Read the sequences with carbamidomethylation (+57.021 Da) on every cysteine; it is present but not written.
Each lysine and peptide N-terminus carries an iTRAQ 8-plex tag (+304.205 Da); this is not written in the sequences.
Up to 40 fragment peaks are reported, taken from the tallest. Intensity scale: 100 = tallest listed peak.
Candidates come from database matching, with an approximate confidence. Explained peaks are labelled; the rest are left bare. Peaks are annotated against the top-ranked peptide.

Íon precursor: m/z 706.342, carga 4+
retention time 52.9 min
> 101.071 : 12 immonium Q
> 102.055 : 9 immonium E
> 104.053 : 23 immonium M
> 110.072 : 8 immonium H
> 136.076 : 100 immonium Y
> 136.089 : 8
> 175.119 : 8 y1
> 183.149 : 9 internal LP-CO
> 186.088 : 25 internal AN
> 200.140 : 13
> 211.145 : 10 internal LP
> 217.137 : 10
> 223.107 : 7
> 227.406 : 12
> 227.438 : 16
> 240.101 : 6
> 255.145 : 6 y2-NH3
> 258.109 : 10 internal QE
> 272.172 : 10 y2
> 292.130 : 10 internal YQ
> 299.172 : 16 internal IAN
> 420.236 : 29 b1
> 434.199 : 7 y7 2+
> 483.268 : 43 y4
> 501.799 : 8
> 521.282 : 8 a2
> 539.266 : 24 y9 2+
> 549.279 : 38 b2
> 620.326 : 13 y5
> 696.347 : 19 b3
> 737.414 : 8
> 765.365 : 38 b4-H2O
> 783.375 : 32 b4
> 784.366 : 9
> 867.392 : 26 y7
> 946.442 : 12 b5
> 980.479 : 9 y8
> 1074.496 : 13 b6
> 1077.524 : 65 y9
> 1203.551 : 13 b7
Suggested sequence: DEFSYQEMIANLPLCSHPNPR
Conf.: high, 99%
Mods: only the fixed ones
Elemental formula: C116[13C]7H188N33[15N]O38S2
Calculated mass: 2821.3470 Da
Intensity explained: 87%

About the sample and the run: The sample was prepared from Capra hircus. Conditions of this sample: strain: Anhui white goat; material: ovary; itraq mix: prepubertal and pubertal ovaries. The protein sample was treated with trypsin for digestion. Instrument | Q Exactive HF.